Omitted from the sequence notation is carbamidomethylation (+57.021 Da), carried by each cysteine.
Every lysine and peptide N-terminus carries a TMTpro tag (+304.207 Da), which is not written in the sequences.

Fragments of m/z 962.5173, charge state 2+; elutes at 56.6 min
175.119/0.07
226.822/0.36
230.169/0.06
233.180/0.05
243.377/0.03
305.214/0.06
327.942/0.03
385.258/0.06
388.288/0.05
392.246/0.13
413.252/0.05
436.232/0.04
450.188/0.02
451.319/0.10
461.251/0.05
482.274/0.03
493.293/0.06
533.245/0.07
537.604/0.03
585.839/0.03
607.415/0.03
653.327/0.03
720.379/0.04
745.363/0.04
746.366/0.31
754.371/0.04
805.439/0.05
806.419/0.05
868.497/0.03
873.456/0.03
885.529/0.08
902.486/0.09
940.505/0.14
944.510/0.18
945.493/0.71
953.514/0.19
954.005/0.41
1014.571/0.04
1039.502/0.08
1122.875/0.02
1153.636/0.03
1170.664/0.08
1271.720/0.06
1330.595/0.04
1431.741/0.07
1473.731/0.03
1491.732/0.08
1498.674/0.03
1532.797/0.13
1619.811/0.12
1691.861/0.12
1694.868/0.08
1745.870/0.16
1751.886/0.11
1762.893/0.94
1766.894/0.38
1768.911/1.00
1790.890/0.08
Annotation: y1+ +K = 451.319, y2+ +R = 607.415, y4+ +MF = 885.529, y5+ +E = 1014.571, y7+ +GV = 1170.664, y7++ = 585.839, y8+ +T = 1271.720, y9+ +C = 1431.741, y10+ +T = 1532.797, b1+ +S = 392.246, b2+ +T = 493.293, b3+ +C = 653.327, b4+ +T = 754.371, b7+ +GVE = 1039.502, b10+ +MFR = 1473.731, y4-NH3+ = 868.497, y7-NH3+ = 1153.636, precursor-H2O++ = 953.514, precursor-NH3++ = 954.005, cleaved tag = 305.214
Match: STCTGVEMFRK
Confidence in the match: high
Modifications: only the fixed ones
Formula: C70[13C]14H140N18[15N]4O24S2
Monoisotopic mass: 1923.0203 Da
Backbone bonds with an ion: 8 of 10
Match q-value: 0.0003
Neutral mass: 1923.020 Da
Residues whose order the peaks leave open: G5-V6, M8-F9

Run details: Proteolysis: trypsin. Source instrument: Orbitrap Fusion Lumos.